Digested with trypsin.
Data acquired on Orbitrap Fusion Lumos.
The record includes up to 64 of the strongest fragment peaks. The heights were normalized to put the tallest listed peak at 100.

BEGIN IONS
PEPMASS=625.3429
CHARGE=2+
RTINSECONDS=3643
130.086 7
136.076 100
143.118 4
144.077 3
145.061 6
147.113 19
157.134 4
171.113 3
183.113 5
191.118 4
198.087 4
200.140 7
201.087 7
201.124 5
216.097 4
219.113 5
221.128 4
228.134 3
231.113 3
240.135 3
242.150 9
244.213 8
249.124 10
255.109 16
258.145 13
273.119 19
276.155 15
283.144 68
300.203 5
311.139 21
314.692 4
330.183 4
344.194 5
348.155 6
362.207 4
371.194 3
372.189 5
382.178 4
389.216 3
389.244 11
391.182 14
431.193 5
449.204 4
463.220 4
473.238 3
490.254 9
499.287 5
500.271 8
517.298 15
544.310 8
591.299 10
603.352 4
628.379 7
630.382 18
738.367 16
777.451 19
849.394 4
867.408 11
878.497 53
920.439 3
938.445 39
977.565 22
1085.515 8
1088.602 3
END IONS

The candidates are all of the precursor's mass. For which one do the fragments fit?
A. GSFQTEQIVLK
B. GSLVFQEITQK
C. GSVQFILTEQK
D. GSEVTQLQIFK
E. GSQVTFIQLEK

E; GSQVTFIQLEK.

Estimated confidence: very high, 99%
Interpreted peaks: {"130.09": "y1-NH3", "145.06": "b2", "147.11": "y1", "255.11": "b3-H2O", "258.15": "y2-H2O", "273.12": "b3", "276.16": "y2", "344.19": "a4", "362.21": "internal-TFI", "371.19": "internal-QLE", "372.19": "b4", "389.22": "internal-FIQ", "389.24": "y3", "473.24": "b5", "499.29": "y4-H2O", "500.27": "y4-NH3", "517.30": "y4", "544.31": "y9-H2O²⁺", "630.38": "y5", "777.45": "y6", "878.50": "y7", "977.57": "y8", "1088.60": "y9-NH3"}
Probable second peptide in the scan: YFAEFTVDEK [z=2] - b2 311.14, b3 382.18, y3 391.18, y4 490.25, y5 591.30, y6 738.37, y7 867.41, y8 938.45, y9 1085.52